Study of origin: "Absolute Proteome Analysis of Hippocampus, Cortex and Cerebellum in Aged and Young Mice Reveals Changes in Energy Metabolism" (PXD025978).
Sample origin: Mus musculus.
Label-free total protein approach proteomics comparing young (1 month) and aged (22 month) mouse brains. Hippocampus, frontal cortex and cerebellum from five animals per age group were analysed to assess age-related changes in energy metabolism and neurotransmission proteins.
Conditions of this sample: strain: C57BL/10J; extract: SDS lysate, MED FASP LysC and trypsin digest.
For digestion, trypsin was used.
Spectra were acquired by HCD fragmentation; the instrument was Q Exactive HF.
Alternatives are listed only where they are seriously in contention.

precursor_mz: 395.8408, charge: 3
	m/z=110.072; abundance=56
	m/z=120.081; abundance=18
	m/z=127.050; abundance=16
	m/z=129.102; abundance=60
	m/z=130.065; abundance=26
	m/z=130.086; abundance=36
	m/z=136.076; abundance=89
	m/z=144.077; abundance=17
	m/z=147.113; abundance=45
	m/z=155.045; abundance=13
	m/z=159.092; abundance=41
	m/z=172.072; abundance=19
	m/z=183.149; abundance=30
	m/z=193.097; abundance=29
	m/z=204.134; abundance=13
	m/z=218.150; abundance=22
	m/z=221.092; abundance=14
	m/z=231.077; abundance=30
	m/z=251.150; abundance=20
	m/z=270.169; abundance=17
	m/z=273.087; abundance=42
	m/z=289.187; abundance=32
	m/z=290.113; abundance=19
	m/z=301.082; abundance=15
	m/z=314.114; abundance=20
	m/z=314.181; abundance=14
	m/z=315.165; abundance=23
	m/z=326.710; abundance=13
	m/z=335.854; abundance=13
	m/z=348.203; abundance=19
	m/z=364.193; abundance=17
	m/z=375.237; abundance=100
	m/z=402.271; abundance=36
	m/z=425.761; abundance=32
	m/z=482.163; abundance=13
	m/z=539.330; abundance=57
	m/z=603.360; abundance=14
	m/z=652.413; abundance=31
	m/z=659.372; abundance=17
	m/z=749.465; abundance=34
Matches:
  DDHNWWQGK - 0.90
Modified residues: none; Precursor error: +0.5 ppm; Bond coverage: 3 of 8; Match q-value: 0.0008; From protein: Peripheral plasma membrane protein CASK (Cask, O70589); Location: 652-660; Species: Mus musculus
Matched peaks: 147.113 (y1) | 204.134 (y2) | 482.163 (b4) | 129.102 (y1-18) | 130.086 (y1-17) | 314.181 (y3-18) | 315.165 (y3-17) | 110.072 (immonium H) | 159.092 (immonium W)
Another precursor seems to contribute: NGYTPLHIAAK (3+), giving 172.072 (b2) | 218.150 (y2) | 289.187 (y3) | 402.271 (y4) | 539.330 (y5) | 652.413 (y6) | 749.465 (y7)